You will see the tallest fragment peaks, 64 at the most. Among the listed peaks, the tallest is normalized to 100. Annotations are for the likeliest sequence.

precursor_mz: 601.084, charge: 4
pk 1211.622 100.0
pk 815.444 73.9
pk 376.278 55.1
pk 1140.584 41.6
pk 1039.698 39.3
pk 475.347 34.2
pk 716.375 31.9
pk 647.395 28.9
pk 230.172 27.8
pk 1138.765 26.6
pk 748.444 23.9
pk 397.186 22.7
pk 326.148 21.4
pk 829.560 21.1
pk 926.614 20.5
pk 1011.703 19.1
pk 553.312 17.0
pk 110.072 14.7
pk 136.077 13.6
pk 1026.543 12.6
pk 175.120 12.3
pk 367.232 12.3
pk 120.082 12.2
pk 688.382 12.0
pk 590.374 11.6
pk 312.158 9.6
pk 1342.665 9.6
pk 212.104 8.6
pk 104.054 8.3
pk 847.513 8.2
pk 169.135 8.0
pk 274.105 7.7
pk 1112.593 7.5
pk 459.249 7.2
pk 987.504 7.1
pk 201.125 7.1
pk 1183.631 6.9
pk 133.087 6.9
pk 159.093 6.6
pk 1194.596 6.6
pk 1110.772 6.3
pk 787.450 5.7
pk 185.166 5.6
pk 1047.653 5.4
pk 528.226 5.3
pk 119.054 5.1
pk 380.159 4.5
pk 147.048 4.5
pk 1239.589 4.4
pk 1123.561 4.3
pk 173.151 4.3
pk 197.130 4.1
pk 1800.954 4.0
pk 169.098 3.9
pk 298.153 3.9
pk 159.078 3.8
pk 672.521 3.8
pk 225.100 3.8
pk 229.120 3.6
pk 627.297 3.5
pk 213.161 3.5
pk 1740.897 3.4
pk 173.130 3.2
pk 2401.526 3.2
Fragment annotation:
- y1 +K[TMT6plex], 376.278
- y2 +V, 475.347
- y3 +D, 590.374
- y4 +G, 647.395
- y5 +T, 748.444
- y6 +V, 847.513
- b1 +[TMT6plex]-H, 367.232
- b2 +W, 553.312
- b3 +Y, 716.375
- b4 +V, 815.444
- b6 +PN, 1026.543
- b7 +N, 1140.584
- b8 +A, 1211.622
- b9 +M, 1342.665
- b7-NH3, 1123.561
- b8-NH3, 1194.596
- a4, 787.450
- a7, 1112.593
- a8, 1183.631
- internal TG, 159.078
- internal VP-CO, 169.135
- internal VT-CO, 173.130
- internal VI-CO, 185.166
- internal VP, 197.130
- internal VT, 201.125
- internal PN, 212.104
- internal VI, 213.161
- internal TGD, 274.105
- internal PNN, 326.148
- internal PNNA, 397.186
- internal PNNAM, 528.226
- internal PNNAMV, 627.297
- Imm-M, 104.054
- Imm-H, 110.072
- Imm-Y, 136.077
- Imm-W, 159.093
- intact tag, 230.172
Peptide matches: {"[TMT6plex]-HWYVPNNAMVIVTGDVK[TMT6plex]": "secure, 99%"}
Mods: a TMT 6/10/11-plex tag on the N-terminus and a TMT 6/10/11-plex tag on K17
Formula: C105[13C]8H175N25[15N]2O28S
Intensity explained: 72%
Cleavages seen: 14 of 16
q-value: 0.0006
Protein's organism: Cupriavidus necator
Observed mass: 2400.307 Da
Order taken from the database: P5-N6, V10-I11

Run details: The sample analysed here came from Cupriavidus necator H16. Sample conditions: strain: H16; material: cells. Enzyme used for proteolysis: trypsin. The mass spectrometer used for acquisition was Q Exactive. The software merged each recognised isotope cluster into one peak at charge 1.